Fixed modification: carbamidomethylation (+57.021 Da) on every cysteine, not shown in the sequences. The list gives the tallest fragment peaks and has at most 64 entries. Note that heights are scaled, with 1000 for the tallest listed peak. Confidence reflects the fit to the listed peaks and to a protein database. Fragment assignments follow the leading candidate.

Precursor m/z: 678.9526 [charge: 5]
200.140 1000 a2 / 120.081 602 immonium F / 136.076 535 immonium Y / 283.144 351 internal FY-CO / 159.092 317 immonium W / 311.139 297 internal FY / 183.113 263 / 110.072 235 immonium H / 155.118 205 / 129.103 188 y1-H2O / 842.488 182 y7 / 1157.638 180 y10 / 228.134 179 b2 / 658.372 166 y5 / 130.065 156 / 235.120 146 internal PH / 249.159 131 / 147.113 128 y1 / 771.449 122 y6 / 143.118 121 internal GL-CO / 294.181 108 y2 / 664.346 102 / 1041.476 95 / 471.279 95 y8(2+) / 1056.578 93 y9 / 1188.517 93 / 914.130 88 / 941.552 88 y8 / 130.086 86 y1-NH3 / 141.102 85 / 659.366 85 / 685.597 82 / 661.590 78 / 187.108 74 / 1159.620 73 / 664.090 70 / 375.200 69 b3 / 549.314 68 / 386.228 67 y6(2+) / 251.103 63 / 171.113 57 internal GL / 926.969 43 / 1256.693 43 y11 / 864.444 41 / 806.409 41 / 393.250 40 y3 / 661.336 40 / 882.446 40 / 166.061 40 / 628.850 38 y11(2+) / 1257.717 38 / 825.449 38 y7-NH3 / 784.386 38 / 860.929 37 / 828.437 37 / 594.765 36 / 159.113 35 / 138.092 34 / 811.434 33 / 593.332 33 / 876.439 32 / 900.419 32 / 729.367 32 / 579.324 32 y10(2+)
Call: NLFYLPHGLSIDKDGNYWVTDVALHQVFK with an M+1 precursor - high, 90%
Molecular formula: C160H233N39O43
Monoisotopic mass: 3388.7244 Da
From protein: Peptidyl-glycine alpha-amidating monooxygenase (PAM, P19021)
Species: Homo sapiens
Measured neutral mass: 3389.727 Da (M+1 peak)
Residues the ladder does not order: N1-L2, Y4-W18, H25-Q26

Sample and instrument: The sample comes from Homo sapiens. Sample details: material: cerebrospinal fluid; method: label-free nanoLC-MS/MS, Q Exactive DDA Top12. MS/MS fragmentation: HCD.